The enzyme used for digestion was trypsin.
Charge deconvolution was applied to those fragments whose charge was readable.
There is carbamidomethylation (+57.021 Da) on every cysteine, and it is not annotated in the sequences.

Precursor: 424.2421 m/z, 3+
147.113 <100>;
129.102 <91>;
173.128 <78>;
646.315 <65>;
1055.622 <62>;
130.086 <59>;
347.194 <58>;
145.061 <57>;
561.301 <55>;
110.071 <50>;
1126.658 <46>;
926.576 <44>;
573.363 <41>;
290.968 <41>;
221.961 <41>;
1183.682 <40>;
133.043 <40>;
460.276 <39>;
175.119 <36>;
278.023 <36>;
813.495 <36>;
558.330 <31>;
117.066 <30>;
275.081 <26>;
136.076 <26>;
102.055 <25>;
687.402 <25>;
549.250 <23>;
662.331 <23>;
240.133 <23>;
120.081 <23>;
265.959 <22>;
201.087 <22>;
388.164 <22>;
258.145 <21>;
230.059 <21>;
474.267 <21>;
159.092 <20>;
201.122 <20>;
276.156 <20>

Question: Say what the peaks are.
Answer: {"y1 +K": 147.113, "y6": 558.330, "y8 +VR": 813.495, "y9 +L": 926.576, "y10 +E": 1055.622, "y11 +A": 1126.658, "y12 +G": 1183.682, "b2 +SG": 145.061, "y1-H2O": 129.102, "y1-NH3": 130.086, "a2": 117.066, "ASV-H2O internal": 240.133, "ASV internal": 258.145, "imm E": 102.055}

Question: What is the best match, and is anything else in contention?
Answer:
* SGAELVRPGASVK: 0.99

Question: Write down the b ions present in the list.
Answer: b2.

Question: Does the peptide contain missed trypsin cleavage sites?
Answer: There are none.